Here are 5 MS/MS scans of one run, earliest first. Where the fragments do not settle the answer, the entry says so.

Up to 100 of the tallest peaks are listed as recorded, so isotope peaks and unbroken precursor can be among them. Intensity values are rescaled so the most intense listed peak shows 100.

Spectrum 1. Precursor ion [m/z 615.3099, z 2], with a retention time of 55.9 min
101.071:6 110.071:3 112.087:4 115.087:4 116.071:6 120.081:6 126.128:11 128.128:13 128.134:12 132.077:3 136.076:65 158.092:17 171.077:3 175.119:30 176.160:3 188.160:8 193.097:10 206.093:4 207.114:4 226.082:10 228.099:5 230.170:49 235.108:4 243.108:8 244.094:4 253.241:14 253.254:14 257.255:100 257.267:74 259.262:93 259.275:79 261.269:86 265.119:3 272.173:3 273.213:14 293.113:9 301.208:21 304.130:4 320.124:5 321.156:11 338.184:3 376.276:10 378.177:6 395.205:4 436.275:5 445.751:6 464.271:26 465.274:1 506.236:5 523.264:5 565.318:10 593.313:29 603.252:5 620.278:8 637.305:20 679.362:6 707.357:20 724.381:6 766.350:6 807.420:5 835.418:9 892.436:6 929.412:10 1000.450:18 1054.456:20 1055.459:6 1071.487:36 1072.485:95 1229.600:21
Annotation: no assignments
Proposed peptide: none found

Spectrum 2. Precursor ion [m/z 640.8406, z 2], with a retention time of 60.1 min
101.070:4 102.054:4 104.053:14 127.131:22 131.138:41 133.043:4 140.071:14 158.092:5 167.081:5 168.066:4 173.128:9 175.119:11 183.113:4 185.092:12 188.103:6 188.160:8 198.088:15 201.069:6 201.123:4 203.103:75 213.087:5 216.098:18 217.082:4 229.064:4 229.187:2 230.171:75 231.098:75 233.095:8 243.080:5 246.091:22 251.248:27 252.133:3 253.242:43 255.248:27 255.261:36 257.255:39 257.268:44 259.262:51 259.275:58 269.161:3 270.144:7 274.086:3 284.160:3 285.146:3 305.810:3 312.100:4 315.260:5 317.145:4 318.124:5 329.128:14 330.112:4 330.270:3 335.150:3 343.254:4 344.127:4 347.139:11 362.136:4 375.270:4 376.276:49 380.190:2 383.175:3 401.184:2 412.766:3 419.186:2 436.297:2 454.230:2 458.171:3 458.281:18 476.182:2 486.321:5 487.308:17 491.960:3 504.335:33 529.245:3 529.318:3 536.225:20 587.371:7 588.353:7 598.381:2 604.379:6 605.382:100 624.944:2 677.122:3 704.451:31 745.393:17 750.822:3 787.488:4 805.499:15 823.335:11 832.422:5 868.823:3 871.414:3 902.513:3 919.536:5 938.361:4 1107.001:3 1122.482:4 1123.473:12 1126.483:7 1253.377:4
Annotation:
ion	m/z
y1 +K(tmt)	376.28
y2 +Q	504.34
y3 +T	605.38
y4 +V	704.45
y5 +T	805.50
y6 +N	919.54
b2 +TE	231.10
b3 +M	362.14
b4 +N	476.18
y2-H2O	486.32
y2-NH3	487.31
y3-H2O	587.37
y3-NH3	588.35
y5-H2O	787.49
y6-NH3	902.51
b2-H2O	213.09
b3-H2O	344.13
b4-H2O	458.17
a2	203.10
int MNT-H2O	329.13
int MNT	347.14
immonium Q	101.07
immonium E	102.05
immonium M	104.05
cleaved tag	230.17
reporter	127.13
reporter	131.14
Proposed peptide: TEMNTVTQK(tmt)
P(correct): 99%

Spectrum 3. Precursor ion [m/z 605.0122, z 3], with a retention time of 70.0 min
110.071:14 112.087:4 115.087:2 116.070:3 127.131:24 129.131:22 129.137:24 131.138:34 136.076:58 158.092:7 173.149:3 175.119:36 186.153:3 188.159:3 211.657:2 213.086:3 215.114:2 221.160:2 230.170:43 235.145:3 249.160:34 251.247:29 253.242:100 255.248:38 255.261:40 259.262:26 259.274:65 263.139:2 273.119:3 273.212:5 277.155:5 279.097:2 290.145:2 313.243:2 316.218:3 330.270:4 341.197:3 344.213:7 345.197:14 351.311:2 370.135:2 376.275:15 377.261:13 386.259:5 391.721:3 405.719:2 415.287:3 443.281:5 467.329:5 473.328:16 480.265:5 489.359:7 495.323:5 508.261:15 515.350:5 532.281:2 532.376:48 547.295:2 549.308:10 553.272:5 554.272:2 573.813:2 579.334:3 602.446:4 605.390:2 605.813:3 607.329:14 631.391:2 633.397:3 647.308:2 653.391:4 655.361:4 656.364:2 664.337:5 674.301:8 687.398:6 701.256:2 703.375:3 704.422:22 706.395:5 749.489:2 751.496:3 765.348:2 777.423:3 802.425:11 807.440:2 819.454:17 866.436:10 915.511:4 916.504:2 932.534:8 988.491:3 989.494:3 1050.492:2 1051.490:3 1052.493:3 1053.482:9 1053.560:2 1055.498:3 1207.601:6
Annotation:
ion	m/z
y1 +K(tmt)	376.28
y2 +L	489.36
y3 +L	602.45
b2 +HK(tmt)	495.32
b4++ +GE	341.20
b5++ +E	405.72
a2	467.33
immonium H	110.07
cleaved tag	230.17
reporter	127.13
reporter	129.13
reporter	129.14
reporter	131.14
Proposed peptide: HK(tmt)GEEASDQLLK(tmt)
P(correct): 65%

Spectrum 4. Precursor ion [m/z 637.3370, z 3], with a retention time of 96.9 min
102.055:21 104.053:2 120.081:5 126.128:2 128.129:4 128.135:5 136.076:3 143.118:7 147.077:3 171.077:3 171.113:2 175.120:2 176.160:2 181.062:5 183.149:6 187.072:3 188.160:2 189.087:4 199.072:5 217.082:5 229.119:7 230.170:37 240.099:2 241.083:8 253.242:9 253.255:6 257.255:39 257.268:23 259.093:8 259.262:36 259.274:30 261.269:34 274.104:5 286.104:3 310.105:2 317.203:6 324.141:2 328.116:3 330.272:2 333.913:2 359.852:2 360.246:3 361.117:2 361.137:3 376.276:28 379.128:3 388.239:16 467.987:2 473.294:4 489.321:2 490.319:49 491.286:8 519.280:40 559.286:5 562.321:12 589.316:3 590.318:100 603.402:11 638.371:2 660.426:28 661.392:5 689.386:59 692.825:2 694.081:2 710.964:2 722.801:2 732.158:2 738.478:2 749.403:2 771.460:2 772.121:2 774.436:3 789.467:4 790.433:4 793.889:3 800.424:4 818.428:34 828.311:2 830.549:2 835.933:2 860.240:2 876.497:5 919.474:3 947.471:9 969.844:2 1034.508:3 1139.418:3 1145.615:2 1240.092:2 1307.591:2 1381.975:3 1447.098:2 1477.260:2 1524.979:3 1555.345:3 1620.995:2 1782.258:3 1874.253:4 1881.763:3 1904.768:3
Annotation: no assignments
Proposed peptide: not identified

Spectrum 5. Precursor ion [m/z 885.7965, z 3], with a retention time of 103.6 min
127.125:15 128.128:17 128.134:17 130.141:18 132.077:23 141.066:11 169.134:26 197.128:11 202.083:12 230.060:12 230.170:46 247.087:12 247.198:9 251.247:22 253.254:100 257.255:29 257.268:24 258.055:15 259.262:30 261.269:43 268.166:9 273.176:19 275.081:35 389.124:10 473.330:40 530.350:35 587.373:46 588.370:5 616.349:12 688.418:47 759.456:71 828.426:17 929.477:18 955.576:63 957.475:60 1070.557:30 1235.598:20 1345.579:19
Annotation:
ion	m/z
y2 +PK(tmt)	473.33
y3 +G	530.35
y4 +G	587.37
y5 +T	688.42
y6 +A	759.46
y8 +PV	955.58
b2 +NC(cam)	275.08
b3 +N	389.12
b9	1345.58
b2-NH3	258.06
a2	247.09
int PV-CO	169.13
int PV	197.13
int PVA	268.17
int EK(tmt)E	616.35
int PDEK(tmt)E	828.43
int PDEK(tmt)EE	957.48
cleaved tag	230.17
reporter	127.13
reporter	128.13
reporter	128.13
reporter	130.14
y4 13C	588.37
Proposed peptide: NC(cam)NPDEK(tmt)EEIIEPVATGGPK(tmt)
P(correct): 90%

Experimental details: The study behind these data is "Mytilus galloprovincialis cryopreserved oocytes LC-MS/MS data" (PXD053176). The sample was sourced from Mytilus galloprovincialis. The study tests how two cryoprotectants, dimethyl sulfoxide and ethylene glycol, affect Mediterranean mussel oocytes, either alone with flash freezing or followed by monitored slow freezing, against seawater controls. Oocytes from four females were split into five treatments. The 20 samples were TMT-labelled and pooled, so each run holds a mix of conditions. Digestion of the proteins employed trypsin. Note that the instrument was LTQ Orbitrap Elite.